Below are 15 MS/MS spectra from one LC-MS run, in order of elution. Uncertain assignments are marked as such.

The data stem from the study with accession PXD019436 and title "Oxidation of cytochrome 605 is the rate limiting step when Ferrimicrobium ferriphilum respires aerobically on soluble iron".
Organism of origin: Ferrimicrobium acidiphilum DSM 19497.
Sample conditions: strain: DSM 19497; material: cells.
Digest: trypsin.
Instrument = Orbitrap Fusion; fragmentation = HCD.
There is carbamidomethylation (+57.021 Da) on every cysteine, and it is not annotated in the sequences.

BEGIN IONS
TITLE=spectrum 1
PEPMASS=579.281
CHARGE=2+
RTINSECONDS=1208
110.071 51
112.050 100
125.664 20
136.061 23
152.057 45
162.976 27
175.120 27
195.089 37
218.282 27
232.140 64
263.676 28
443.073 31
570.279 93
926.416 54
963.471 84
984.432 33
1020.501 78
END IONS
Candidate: HGSELVTSDGR
Confidence in the match: probable
Modified residues: none | Chemical formula: C46H76N16O19 | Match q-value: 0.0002
Peak identities: immonium H (110.07), y1 (175.12), b2 (195.09), y2 (232.14), prec-H2O²⁺ (570.28), b9 (926.42), y9 (963.47), y10 (1020.50)

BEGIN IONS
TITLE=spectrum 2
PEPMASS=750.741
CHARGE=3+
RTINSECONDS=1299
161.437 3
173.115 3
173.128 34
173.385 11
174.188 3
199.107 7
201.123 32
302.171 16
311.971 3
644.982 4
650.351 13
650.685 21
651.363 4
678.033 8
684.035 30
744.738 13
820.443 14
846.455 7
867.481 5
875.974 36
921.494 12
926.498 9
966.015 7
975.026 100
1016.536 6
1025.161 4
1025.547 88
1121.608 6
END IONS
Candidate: TVTPTPTTTTKTVTPTATTTTK
Confidence in the match: probable
Modified residues: none | Chemical formula: C96H168N24O37 | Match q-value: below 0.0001
Peak identities: a2 (173.13), internal-TP (199.11), b2 (201.12), b3 (302.17), y19³⁺ (650.35), y19³⁺+i (650.69), y20³⁺ (684.04), prec-H2O³⁺ (744.74), y8 (820.44), y17²⁺ (875.97), y9 (921.49), y18²⁺ (926.50), y19-H2O²⁺ (966.02), y19²⁺ (975.03), y20-H2O²⁺ (1016.54), y20²⁺ (1025.55), y11 (1121.61)

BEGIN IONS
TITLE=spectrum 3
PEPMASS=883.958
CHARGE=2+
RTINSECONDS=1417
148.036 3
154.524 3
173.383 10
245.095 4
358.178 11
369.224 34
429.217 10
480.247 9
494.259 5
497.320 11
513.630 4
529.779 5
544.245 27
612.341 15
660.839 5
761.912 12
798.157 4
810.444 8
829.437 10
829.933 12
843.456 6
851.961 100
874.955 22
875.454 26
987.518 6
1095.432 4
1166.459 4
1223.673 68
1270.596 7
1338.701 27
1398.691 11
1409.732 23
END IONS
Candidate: M(ox)PLADPTEQATVKPPR
Confidence in the match: probable
Modified residues: oxidation on M1 | Chemical formula: C76H127N21O25S | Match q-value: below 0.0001
Peak identities: b2 (245.10), b3 (358.18), y3 (369.22), b4 (429.22), b5-CH4SO (480.25), internal-PLADP (494.26), y4 (497.32), b5 (544.25), y11²⁺ (612.34), y14²⁺ (761.91), y15²⁺ (810.44), prec-CH4SO²⁺ (851.96), prec-H2O²⁺ (874.96), prec-H2O²⁺+i (875.45), y11 (1223.67), b12 (1270.60), y12 (1338.70), b13 (1398.69), y13 (1409.73)

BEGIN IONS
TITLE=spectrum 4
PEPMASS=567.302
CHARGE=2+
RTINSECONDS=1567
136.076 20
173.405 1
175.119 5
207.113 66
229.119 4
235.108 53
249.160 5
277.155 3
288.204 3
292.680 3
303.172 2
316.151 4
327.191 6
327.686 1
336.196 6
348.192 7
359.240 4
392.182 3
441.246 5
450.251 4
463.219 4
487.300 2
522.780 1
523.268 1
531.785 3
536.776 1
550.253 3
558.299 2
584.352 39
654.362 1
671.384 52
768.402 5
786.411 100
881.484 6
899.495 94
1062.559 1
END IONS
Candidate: AYLDSPQAIR
Confidence in the match: secure
Modified residues: none | Chemical formula: C50H80N14O16 | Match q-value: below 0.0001
Peak identities: immonium Y (136.08), y1 (175.12), a2 (207.11), internal-LD (229.12), b2 (235.11), internal-YL-CO (249.16), internal-YL (277.16), y2 (288.20), y5²⁺ (292.68), internal-LDS (316.15), y6-H2O²⁺ (327.19), y6-NH3²⁺ (327.69), y6²⁺ (336.20), b3 (348.19), y3 (359.24), internal-YLD (392.18), y8-H2O²⁺ (441.25), y8²⁺ (450.25), b4 (463.22), y4 (487.30), y9-H2O²⁺ (522.78), y9-NH3²⁺ (523.27), y9²⁺ (531.79), b5 (550.25), prec-H2O²⁺ (558.30), y5 (584.35), y6-NH3 (654.36), y6 (671.38), y7-H2O (768.40), y7 (786.41), y8-H2O (881.48), y8 (899.50), y9 (1062.56)

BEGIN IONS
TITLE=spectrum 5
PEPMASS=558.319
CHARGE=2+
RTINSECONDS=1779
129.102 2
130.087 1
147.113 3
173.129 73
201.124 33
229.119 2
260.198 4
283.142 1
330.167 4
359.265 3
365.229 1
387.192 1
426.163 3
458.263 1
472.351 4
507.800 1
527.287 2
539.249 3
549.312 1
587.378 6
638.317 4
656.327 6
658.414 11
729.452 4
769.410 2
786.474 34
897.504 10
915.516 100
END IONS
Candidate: TVEGAADLVIK
Confidence in the match: secure
Modified residues: none | Chemical formula: C49H86N12O17 | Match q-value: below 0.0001
Peak identities: y1-H2O (129.10), y1-NH3 (130.09), y1 (147.11), a2 (173.13), b2 (201.12), internal-VE (229.12), y2 (260.20), b3 (330.17), y3 (359.27), y7²⁺ (365.23), b4 (387.19), y9²⁺ (458.26), y4 (472.35), y10²⁺ (507.80), prec-H2O²⁺ (549.31), y5 (587.38), y6 (658.41), y7 (729.45), y8 (786.47), y9-H2O (897.50), y9 (915.52)

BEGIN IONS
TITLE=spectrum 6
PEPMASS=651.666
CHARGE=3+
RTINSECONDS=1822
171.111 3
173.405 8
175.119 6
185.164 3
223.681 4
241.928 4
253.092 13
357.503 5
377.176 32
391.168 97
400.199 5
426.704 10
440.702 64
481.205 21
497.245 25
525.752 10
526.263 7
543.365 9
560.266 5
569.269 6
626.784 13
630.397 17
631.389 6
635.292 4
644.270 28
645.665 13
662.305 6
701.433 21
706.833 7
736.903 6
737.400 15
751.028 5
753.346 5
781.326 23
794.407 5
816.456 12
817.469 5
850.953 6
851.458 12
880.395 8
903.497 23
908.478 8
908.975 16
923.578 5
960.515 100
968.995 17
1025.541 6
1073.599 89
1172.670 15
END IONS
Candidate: HDLDYHVLGSDASGIVVR
Confidence in the match: secure
Modified residues: none | Chemical formula: C85H133N25O28 | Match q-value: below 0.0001
Peak identities: internal-LG (171.11), y1 (175.12), b2 (253.09), b6²⁺ (391.17), internal-YHV (400.20), b7²⁺ (440.70), b4 (481.21), b8²⁺ (497.25), b9²⁺ (525.75), y5 (543.37), b10-H2O²⁺ (560.27), b10²⁺ (569.27), b11²⁺ (626.78), y6 (630.40), b5 (644.27), prec-H2O³⁺ (645.67), b12²⁺ (662.31), y7 (701.43), y14²⁺ (736.90), b6 (781.33), y15²⁺ (794.41), y8 (816.46), y16²⁺ (850.95), y16²⁺+i (851.46), b7 (880.40), y9 (903.50), y17²⁺ (908.48), y17²⁺+i (908.98), y10 (960.52), y11 (1073.60), y12 (1172.67)

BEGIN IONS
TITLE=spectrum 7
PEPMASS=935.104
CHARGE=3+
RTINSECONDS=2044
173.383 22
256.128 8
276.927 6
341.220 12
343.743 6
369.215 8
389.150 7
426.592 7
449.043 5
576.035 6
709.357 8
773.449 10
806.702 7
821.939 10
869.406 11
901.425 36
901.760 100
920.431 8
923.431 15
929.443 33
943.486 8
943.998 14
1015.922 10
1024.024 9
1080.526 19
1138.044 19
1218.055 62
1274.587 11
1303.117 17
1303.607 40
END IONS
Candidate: TPGICDNCGGELIQREDDTEAAILR
Confidence in the match: probable
Modified residues: only the fixed ones | Chemical formula: C113H187N35O44S2 | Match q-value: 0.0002
Peak identities: b3 (256.13), a4 (341.22), b4 (369.22), internal-ICD (389.15), y7 (773.45), y14²⁺ (821.94), y24³⁺ (901.43), y24³⁺+i (901.76), prec-NH3³⁺ (929.44), y17²⁺ (943.49), b18²⁺ (1015.92), y19²⁺ (1080.53), y20²⁺ (1138.04), y21²⁺ (1218.06), y22²⁺ (1274.59), y23²⁺ (1303.12)

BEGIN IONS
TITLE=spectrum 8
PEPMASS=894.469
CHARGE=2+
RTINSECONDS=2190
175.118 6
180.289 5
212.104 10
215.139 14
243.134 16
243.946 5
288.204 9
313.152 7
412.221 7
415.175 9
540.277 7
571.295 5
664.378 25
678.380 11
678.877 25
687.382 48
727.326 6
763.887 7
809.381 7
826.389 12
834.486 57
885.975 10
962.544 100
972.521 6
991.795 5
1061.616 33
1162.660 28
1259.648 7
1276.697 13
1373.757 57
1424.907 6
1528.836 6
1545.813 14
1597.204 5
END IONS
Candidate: LEGDPNTVQGIYNVLR
Confidence in the match: secure
Modified residues: none | Chemical formula: C78H126N22O26 | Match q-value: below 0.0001
Peak identities: y1 (175.12), internal-PN (212.10), a2 (215.14), b2 (243.13), y2 (288.20), internal-PNT (313.15), internal-PNTV (412.22), internal-PNTVQ (540.28), y5 (664.38), y12-H2O²⁺ (678.38), y12²⁺ (687.38), b7 (727.33), b8 (826.39), y7 (834.49), y8 (962.54), y9 (1061.62), y10 (1162.66), y11 (1276.70), y12 (1373.76), y14 (1545.81)

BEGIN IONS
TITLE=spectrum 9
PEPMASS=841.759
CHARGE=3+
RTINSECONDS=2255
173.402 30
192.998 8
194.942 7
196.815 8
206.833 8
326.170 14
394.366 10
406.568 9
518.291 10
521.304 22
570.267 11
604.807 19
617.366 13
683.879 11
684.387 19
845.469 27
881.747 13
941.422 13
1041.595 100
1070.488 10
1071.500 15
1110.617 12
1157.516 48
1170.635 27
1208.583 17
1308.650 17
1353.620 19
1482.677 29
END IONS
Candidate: YYRESIEESPVEPVDIVETLR
Confidence in the match: probable
Modified residues: none | Chemical formula: C112H175N27O39 | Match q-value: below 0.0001
Peak identities: internal-PVE (326.17), y4 (518.29), y9²⁺ (521.30), y5 (617.37), y12²⁺ (683.88), y12²⁺+i (684.39), y7 (845.47), b7 (941.42), y9 (1041.60), b8 (1070.49), b9 (1157.52), y10 (1170.64), b11 (1353.62), b12 (1482.68)

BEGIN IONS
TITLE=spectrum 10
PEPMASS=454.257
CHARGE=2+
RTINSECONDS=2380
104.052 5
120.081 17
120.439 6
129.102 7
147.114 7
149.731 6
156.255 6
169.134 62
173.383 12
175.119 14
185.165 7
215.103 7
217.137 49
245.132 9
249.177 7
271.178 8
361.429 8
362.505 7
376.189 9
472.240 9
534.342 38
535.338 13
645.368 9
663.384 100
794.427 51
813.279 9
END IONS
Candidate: LMEFVLR
Confidence in the match: secure
Modified residues: none | Chemical formula: C42H70N10O10S | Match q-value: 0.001
Peak identities: immonium M (104.05), immonium F (120.08), y1 (175.12), a2 (217.14), b2 (245.13), y2-NH3 (271.18), internal-EFV (376.19), y4 (534.34), y5-H2O (645.37), y5 (663.38), y6 (794.43)

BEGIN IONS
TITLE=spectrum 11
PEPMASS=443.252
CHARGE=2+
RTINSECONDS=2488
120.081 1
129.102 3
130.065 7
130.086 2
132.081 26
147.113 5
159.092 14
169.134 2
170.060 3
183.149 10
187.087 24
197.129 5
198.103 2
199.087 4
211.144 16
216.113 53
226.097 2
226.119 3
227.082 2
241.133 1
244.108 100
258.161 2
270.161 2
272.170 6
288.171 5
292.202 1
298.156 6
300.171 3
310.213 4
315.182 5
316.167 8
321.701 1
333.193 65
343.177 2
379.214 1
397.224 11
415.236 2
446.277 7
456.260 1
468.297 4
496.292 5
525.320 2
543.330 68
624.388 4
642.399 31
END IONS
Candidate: GWVPIWK
Confidence in the match: secure
Modified residues: none | Chemical formula: C46H64N10O8 | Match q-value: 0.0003
Peak identities: y1-H2O (129.10), y1-NH3 (130.09), y1 (147.11), immonium W (159.09), internal-VP-CO (169.13), internal-PI-CO (183.15), internal-VP (197.13), internal-PI (211.14), a2 (216.11), b2-H2O (226.10), b2 (244.11), y4²⁺ (272.17), internal-IW (300.17), internal-VPI (310.21), a3 (315.18), y2-NH3 (316.17), y5²⁺ (321.70), y2 (333.19), b3 (343.18), internal-PIW (397.22), y3 (446.28), internal-WVPI (496.29), y4-H2O (525.32), y4 (543.33), y5 (642.40)

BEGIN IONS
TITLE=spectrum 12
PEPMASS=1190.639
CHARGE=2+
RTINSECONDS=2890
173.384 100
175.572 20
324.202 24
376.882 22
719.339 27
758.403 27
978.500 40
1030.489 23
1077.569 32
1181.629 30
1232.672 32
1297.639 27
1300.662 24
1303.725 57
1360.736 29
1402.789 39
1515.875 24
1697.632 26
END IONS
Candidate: GIAADQATHLVAVLGELSEASSLK
Confidence in the match: uncertain
Peak identities: b10 (978.50), b11 (1077.57), prec-H2O²⁺ (1181.63), y12 (1232.67), y13 (1303.73), b14 (1360.74), y14 (1402.79), y15 (1515.88)

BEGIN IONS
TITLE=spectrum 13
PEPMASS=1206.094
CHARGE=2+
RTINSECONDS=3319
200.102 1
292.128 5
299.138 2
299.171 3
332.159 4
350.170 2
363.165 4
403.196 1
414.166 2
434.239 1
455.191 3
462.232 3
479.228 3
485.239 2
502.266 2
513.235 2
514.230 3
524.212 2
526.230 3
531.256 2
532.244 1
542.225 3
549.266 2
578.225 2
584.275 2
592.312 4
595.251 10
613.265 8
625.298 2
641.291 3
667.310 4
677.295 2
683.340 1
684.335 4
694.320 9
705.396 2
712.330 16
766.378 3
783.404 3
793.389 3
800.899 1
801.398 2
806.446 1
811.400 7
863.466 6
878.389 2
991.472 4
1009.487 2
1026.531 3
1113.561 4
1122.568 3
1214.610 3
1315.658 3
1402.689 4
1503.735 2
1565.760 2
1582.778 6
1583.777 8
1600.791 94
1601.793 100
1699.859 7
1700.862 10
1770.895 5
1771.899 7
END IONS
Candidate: VSYYQAVPTSTTSYGTIINSMK
Confidence in the match: secure
Modified residues: none | Chemical formula: C107H167N25O36S | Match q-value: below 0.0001
Peak identities: internal-QA (200.10), internal-YQ (292.13), internal-QAV (299.17), b3-H2O (332.16), b3 (350.17), internal-YQA (363.17), internal-SYY (414.17), internal-YYQ (455.19), internal-YQAV (462.23), y4 (479.23), a4 (485.24), b4 (513.24), internal-YYQA (526.23), internal-SYYQ (542.23), y5 (592.31), b5 (641.29), a6 (684.34), b6-H2O (694.32), y6 (705.40), b6 (712.33), a7 (783.40), b7-H2O (793.39), y15²⁺ (800.90), y15²⁺+i (801.40), y7 (806.45), b7 (811.40), y8 (863.47), y9 (1026.53), y10 (1113.56), y11 (1214.61), y12 (1315.66), y13 (1402.69), y14 (1503.74), y15-H2O (1582.78), y15-NH3 (1583.78), y15 (1600.79), y15+i (1601.79), y16 (1699.86), y16+i (1700.86), y17 (1770.90), y17+i (1771.90)

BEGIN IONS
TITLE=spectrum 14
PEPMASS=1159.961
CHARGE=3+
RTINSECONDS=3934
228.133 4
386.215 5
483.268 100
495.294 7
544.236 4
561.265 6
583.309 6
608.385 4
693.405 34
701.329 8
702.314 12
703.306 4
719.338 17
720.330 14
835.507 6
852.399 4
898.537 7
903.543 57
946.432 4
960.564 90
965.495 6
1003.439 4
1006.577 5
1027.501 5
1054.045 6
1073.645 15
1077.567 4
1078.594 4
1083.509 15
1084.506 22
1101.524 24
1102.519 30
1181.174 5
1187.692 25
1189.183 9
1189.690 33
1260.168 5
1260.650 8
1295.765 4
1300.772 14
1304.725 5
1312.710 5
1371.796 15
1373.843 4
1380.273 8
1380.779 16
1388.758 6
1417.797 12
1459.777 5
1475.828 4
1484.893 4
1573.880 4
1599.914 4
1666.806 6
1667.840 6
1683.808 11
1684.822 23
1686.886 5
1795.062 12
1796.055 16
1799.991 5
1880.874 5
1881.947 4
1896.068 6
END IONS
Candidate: GDFQIGTPEGVPLGSDIPVNLAINLGPLPLPPGGR
Confidence in the match: probable
Modified residues: none | Chemical formula: C158H253N41O47 | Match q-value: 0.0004
Peak identities: internal-NL (228.13), y4 (386.22), y5 (483.27), internal-PVNLA (495.29), b5-NH3 (544.24), b5 (561.27), internal-PLGSDI (583.31), y7 (693.41), b7-H2O (701.33), b7-NH3 (702.31), b7 (719.34), y9 (903.54), y10 (960.56), y11 (1073.65), b11-H2O (1083.51), b11-NH3 (1084.51), b11 (1101.52), b11+i (1102.52), y12 (1187.69), y24²⁺ (1189.18), y13 (1300.77), y14 (1371.80), y28²⁺ (1380.27), y28²⁺+i (1380.78), y15 (1484.89), b17-NH3 (1666.81), b17 (1683.81), y18 (1795.06), y18+i (1796.06)

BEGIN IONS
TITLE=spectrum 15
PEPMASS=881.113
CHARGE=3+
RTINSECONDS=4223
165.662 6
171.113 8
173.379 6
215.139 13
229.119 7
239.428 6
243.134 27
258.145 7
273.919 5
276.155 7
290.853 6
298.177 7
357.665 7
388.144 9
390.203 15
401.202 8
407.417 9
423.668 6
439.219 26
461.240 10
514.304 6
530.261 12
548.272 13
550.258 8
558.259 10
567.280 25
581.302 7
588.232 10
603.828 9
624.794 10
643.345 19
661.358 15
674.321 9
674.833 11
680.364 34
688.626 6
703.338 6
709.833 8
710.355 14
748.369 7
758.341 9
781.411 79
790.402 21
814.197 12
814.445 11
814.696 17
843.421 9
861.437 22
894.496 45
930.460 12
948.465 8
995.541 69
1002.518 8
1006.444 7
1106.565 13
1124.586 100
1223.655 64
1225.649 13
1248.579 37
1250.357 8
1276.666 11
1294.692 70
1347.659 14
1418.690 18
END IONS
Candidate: IEFASLEASANDVAVETITLQYEK
Confidence in the match: secure
Modified residues: none | Chemical formula: C117H185N27O42 | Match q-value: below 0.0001
Peak identities: internal-VA (171.11), a2 (215.14), internal-VE (229.12), b2 (243.13), y2-H2O (258.15), y2 (276.16), internal-SAND (388.14), b3 (390.20), internal-ASLE (401.20), y3 (439.22), b4 (461.24), b5-H2O (530.26), b5 (548.27), y4-NH3 (550.26), y4 (567.28), b6-H2O (643.35), b6 (661.36), y5 (680.36), y6 (781.41), b7 (790.40), b8-H2O (843.42), b8 (861.44), y7 (894.50), b9-H2O (930.46), b9 (948.47), y8 (995.54), y9-H2O (1106.57), y9 (1124.59), y10 (1223.66), b12 (1248.58), y11-H2O (1276.67), y11 (1294.69), b13 (1347.66), b14 (1418.69)